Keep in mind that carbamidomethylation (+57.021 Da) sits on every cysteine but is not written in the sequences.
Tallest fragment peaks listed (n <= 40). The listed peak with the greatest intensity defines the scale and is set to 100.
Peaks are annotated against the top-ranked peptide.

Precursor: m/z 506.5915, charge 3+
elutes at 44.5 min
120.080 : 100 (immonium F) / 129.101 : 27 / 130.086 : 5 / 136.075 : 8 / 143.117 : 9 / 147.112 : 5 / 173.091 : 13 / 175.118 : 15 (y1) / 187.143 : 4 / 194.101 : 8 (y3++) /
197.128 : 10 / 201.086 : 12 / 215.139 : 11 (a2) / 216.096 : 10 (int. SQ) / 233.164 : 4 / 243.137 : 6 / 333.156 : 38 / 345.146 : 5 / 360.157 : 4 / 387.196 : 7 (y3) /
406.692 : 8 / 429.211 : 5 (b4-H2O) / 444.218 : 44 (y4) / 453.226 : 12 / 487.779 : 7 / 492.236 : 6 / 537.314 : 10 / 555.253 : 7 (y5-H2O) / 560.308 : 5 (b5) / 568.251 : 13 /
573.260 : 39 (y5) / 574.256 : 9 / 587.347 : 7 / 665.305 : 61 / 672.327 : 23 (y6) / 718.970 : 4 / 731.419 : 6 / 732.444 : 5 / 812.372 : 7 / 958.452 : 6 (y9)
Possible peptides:
1) ELFGIASQVEGPDR, very high, 99%
PTMs: none
Molecular formula: C66H104N18O23
Mass error: +0.3 ppm
Intensity explained: 48%
Bonds covered: 6 of 13
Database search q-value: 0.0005
From protein: Raf homolog serine/threonine-protein kinase (lin-45, Q07292)
Organism: Caenorhabditis elegans
Observed mass: 1516.753 Da
Order not fixed by the main ion series: E1-I5, A6-Q8, P12-D13

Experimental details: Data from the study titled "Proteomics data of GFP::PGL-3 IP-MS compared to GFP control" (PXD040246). The sample derives from Caenorhabditis elegans. Conditions of this sample: material: embryos; treatment: heat stress (26 °C); extract: GFP-Trap immunoprecipitation. The proteins had been digested by trypsin. Fragmentation was carried out by HCD, with Orbitrap Exploris 480 as the instrument.